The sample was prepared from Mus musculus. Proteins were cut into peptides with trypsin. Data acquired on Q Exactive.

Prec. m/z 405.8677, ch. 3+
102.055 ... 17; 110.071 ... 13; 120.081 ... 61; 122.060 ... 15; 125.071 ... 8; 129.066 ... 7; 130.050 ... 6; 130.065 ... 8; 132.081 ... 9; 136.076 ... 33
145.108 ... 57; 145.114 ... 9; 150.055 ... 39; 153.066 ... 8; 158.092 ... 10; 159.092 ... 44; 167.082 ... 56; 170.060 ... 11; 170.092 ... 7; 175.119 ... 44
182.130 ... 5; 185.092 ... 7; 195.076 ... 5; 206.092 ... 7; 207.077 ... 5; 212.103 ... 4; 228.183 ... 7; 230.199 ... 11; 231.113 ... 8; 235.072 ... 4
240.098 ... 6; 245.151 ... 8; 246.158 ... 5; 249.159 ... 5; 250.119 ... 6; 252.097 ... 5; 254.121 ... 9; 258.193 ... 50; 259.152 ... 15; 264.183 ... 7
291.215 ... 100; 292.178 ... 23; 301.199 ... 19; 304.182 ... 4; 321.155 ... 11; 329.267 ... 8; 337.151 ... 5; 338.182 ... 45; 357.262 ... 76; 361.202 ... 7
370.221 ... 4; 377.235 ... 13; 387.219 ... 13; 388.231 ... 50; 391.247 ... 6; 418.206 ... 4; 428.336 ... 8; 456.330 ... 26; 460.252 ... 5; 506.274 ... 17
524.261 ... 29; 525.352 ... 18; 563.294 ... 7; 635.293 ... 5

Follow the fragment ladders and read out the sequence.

The precursor is at m/z 405.8677, its charge is 3+, and its neutral mass is 1214.581 Da.

For the y series, read from the C-terminus and start from water plus a proton (19.018):
y1 175.119: +156.101 = R
y2 338.182: +163.063 = Y
y3 524.261: +186.079 = W
Last y ion to whole peptide (MH+): 691.33 = an unassigned stretch

b series, N-terminal residue first, counted from a proton (1.007):
b1 292.178: +291.171 = F with the terminal +144.10
b2 391.247: +99.069 = V
b3 506.274: +115.027 = D
b4 563.294: +57.020 = G

Across the two ladders, b 563.294 to the complement of y 524.261: 129.04 = E

[iTRAQ4plex]-FVDGEWYR matches; calculated mass 1214.584 Da.

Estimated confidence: secure
Interpreted peaks: 102.055 = Imm-E, 120.081 = Imm-F, 136.076 = Imm-Y, 145.108 = cleaved tag, 158.092 = y1-17, 159.092 = Imm-W, 175.119 = y1, 254.121 = y3-17^2+, 264.183 = a1, 292.178 = b1, 321.155 = y2-17, 338.182 = y2, 391.247 = b2, 506.274 = b3, 524.261 = y3, 563.294 = b4, 635.293 = y4-18